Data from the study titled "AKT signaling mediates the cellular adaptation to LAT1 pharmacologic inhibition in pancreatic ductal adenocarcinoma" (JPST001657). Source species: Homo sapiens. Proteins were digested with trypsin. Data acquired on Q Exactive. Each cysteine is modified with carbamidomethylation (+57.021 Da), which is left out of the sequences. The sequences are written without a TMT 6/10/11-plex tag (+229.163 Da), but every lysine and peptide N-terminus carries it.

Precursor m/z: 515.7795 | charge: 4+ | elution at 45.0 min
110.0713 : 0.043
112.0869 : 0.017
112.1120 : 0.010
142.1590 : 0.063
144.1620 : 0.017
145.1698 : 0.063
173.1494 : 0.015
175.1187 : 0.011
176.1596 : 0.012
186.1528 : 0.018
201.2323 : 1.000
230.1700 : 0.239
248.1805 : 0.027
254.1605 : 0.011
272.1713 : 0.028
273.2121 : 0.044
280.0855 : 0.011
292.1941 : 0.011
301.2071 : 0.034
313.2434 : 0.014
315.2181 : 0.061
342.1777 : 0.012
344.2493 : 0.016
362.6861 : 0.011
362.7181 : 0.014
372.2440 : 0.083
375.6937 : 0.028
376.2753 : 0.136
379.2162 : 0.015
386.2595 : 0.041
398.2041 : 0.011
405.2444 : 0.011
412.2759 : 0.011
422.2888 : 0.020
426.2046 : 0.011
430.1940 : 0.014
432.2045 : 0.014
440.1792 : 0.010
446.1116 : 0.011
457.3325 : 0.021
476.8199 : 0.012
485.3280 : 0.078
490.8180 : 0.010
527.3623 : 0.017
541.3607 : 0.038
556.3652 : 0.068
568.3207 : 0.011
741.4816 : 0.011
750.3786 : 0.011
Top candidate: AAS[Phospho]APAKES[Phospho]PRK
ID confidence: probable, 90%
Other contenders: nothing close
Molecular formula: C75[13C]12H151N20[15N]3O29P2
Precursor mass error: +2.5 ppm
Bond coverage: 5 of 11
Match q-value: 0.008
Protein match: Treacle protein (TCOF1, Q13428)
Taxon: Homo sapiens
Explained peaks:
m/z 376.28: y1
m/z 315.22: y3++
m/z 301.21: b1
m/z 372.24: b2
m/z 568.32: b7++
m/z 273.21: a1
m/z 344.25: a2
m/z 112.09: imm(R-NH3)
m/z 230.17: cleaved tag